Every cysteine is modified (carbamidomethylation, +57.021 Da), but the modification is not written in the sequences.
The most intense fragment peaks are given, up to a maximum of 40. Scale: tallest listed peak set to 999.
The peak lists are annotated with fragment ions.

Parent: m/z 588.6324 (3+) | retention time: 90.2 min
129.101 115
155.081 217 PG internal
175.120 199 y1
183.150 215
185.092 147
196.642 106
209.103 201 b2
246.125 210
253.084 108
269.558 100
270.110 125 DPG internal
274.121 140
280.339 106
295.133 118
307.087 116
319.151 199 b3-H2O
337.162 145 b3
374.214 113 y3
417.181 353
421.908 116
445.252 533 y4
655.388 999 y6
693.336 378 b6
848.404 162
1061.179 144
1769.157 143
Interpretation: HAQLQDPGFDPLAAQR
Estimated probability: 90%
Mods: none | Molecular formula: C77H118N24O24 | Calculated mass: 1762.8751 Da | Precursor mass error: +0.2 ppm | Explained intensity: 56% | Cleavages seen: 7 of 15 | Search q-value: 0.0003 | From protein: Uncharacterized protein (CHLRE_17g743597v5, A0A2K3CRX4) | Taxon: Chlamydomonas reinhardtii | Neutral mass: 1762.875 Da | Order not shown by the fragments: H1-A2, L4-D6, P7-D10, P11-L12, A14-Q15

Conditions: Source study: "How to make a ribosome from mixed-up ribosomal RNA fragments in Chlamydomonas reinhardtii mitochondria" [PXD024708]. Source species: Chlamydomonas reinhardtii. The peptides result from digestion with trypsin. MS used: Q Exactive.